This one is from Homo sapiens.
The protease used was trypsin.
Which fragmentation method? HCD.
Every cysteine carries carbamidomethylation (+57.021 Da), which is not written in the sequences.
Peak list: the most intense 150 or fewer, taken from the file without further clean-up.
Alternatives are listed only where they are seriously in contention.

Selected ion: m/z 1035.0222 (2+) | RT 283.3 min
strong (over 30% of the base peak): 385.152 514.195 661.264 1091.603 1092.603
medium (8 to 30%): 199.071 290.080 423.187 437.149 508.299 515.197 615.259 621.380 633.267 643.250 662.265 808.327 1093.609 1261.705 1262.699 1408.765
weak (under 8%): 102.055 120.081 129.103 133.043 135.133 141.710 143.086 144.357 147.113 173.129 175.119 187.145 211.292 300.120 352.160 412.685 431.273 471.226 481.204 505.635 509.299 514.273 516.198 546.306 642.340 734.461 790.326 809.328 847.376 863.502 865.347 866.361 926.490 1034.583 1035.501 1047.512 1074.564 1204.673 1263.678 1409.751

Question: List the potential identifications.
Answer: [Gln->pyro-Glu]-QLCEFFGIPMEILPHVR [99%]

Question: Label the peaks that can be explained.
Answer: imm. E at 102.055; imm. F at 120.081; imm. C(cam) at 133.043; y1 at 175.119; int CE at 290.080; b3 at 385.152; int CEF at 437.149; int IPME at 471.226; int EFFG at 481.204; y4 at 508.299; y4 13C at 509.299; b4 at 514.195; b4 13C at 515.197; b4 13C2 at 516.198; y9(2+) at 546.306; y5 at 621.380; a5 at 633.267; b5-18 at 643.250; b5 at 661.264; b5 13C at 662.265; y6 at 734.461; b6-18 at 790.326; b6 at 808.327; b6 13C at 809.328; y7 at 863.502; b7 at 865.347; y9-17 at 1074.564; y9 at 1091.603; y9 13C at 1092.603; y9 13C2 at 1093.609; y10 at 1204.673; y11 at 1261.705; y11 13C at 1262.699; y12 at 1408.765

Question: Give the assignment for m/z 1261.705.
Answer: It is y11 at m/z 1261.705: the last 11 residues (GIPMEILPHVR), charge 1+.

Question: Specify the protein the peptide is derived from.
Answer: Glycerol kinase 3 (GK3, Q14409), residues 218 to 234.

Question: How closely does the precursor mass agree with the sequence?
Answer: The error is +1.2 ppm, given a calculated m/z of 1035.0210.